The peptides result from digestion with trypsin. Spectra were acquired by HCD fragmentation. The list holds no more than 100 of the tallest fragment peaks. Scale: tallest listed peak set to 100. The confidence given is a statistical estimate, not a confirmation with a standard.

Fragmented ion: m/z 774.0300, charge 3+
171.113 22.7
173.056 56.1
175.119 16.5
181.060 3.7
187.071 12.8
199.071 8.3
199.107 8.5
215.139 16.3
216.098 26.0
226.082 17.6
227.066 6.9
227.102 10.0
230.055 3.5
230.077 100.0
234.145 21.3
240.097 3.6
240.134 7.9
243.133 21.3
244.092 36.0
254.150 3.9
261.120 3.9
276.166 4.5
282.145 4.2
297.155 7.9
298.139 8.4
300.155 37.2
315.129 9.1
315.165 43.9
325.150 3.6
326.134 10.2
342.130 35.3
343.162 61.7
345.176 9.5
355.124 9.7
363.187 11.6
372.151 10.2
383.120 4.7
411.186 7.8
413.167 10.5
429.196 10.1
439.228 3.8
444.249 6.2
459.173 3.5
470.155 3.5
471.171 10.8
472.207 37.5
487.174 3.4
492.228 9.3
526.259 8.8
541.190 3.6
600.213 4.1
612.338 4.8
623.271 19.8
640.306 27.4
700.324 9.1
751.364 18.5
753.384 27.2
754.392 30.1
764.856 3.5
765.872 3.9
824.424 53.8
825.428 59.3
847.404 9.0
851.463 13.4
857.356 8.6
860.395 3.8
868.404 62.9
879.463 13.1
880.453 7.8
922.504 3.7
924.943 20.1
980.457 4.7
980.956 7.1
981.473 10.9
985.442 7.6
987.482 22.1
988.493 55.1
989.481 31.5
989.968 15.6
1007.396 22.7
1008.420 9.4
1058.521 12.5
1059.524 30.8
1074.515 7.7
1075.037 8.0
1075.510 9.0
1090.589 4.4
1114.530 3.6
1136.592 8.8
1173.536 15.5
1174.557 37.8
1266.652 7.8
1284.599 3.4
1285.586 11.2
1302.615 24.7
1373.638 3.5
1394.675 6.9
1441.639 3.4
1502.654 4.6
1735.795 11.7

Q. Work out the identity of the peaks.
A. 173.056 is b1, 230.077 is b2, 234.145 is y2, 282.145 is internal GLE-H2O, 300.155 is internal GLE, 315.165 is a3, 325.150 is b3-H2O, 342.130 is internal PED, 343.162 is b3, 345.176 is y3-H2O, 363.187 is y3, 471.171 is internal PEDE, 472.207 is b4, 492.228 is y4, 600.213 is internal PEDEE, 623.271 is y5, 751.364 is y6, 868.404 is y14 2+, 879.463 is y7, 924.943 is y15 2+, 980.457 is y16-H2O 2+, 980.956 is y16-NH3 2+, 989.481 is y16 2+, 1074.515 is y18 2+, 1136.592 is y9, 1394.675 is y11, 1441.639 is b12, 1735.795 is y14

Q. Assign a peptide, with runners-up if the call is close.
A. (carb)-EGLELPEDEEEKKKMEESK - 0.90